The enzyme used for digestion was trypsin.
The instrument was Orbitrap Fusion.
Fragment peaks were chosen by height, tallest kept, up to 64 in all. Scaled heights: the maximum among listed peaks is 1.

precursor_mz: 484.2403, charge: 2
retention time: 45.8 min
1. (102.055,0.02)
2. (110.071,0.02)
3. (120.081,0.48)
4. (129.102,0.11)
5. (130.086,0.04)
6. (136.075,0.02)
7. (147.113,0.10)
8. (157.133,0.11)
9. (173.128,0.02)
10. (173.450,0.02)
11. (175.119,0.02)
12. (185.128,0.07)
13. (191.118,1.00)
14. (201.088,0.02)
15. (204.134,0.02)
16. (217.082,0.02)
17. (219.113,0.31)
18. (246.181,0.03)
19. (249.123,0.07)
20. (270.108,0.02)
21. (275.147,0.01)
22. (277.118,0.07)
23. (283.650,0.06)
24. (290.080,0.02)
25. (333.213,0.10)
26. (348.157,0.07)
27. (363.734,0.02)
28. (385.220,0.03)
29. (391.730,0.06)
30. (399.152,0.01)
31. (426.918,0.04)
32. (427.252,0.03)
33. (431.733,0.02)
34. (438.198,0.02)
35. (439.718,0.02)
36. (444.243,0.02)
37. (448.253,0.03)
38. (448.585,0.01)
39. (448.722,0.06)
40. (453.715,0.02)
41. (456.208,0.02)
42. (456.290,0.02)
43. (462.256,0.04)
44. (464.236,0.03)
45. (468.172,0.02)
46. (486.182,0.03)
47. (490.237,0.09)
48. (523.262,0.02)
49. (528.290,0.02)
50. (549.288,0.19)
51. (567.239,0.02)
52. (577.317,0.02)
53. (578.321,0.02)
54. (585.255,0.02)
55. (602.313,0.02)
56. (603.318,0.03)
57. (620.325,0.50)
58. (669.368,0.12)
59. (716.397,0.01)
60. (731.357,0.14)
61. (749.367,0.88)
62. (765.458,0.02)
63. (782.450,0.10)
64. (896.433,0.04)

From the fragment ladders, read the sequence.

In neutral form, the 2+ precursor at m/z 484.2403 has a mass of 966.466 Da.

y ions in order from the C-terminus, measured from water plus a proton (19.018):
y1 147.113: +128.095 = K
y2 246.181: +99.068 = V
y3 333.213: +87.032 = S
y4 462.256: +129.043 = E
y5 549.288: +87.032 = S
y6 620.325: +71.037 = A
y7 749.367: +129.042 = E
y8 896.433: +147.066 = F
From the last y ion up to MH+: 71.04 = A

b series read N-terminus first; origin at a proton (1.007):
b2 219.113: +218.106 = possibly A + F (order not shown)
b3 348.157: +129.044 = E

Answer: the peptide is AFEASESVK, with calculated mass 966.466 Da.

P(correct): 99%
Fragment assignments: 191.118 [a2]; 749.367 [y7]; 620.325 [y6]; 120.081 [immonium F]; 219.113 [b2]; 549.288 [y5]; 731.357 [y7-H2O]; 129.102 [y1-H2O]; 147.113 [y1]; 333.213 [y3]; 249.123 [int FE-CO]; 277.118 [int FE]; 348.157 [b3]; 448.722 [y8^2]; 462.256 [y4]; 130.086 [y1-NH3]; 896.433 [y8]; 246.181 [y2]; 102.055 [immonium E]; 602.313 [y6-H2O]; 217.082 [int SE]; 439.718 [y8-H2O^2]; 201.088 [int EA]; 444.243 [y4-H2O]; 275.147 [y5^2]